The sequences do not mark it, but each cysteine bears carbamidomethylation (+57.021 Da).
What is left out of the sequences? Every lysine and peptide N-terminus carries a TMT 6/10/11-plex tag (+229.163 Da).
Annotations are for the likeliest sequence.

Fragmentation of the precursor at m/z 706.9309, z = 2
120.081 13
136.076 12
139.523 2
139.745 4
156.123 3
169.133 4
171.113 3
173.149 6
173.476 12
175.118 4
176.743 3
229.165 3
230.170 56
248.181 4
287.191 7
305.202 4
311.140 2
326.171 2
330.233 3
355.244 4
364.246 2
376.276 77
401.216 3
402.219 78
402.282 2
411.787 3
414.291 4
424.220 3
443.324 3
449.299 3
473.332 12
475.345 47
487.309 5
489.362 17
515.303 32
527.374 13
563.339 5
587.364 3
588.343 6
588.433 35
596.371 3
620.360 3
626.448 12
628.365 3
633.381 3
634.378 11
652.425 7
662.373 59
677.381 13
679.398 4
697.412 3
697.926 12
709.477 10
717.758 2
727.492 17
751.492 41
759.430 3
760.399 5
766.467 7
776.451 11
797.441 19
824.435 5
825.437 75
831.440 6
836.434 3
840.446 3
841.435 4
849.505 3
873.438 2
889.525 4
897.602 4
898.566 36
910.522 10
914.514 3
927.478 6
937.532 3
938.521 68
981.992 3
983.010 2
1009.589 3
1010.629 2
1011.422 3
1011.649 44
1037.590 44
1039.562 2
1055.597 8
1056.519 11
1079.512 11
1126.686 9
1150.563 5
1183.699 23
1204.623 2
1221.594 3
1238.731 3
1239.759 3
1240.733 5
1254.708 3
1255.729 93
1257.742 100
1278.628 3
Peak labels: 376.276: y1, 475.345: y2, 588.433: y3, 751.492: y4, 898.566: y5, 1011.649: y6, 1126.686: y7, 287.191: b1, 402.219: b2, 515.303: b3, 662.373: b4, 825.437: b5, 938.521: b6, 1037.590: b7, 487.309: a3, 634.378: a4, 797.441: a5, 910.522: a6, 1009.589: a7, 697.926: prec-18^2+, 311.140: FY internal, 120.081: imm(F), 136.076: imm(Y), 230.170: tag ion
Best hit: GDLFYIVK
Estimated probability: 99%
Lower-ranked matches: -
PTMs: only the fixed ones
Chemical formula: C63[13C]8H111N11[15N]2O16
Error: -0.6 ppm
Intensity explained: 58%

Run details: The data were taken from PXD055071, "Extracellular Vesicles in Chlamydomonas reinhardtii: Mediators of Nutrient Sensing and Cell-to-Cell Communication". This one is from Chlamydomonas reinhardtii. Experimental condition: material: extracellular vesicles from culture medium. The enzyme used for digestion was trypsin. For these measurements the instrument was Orbitrap Fusion and fragmentation was done by HCD.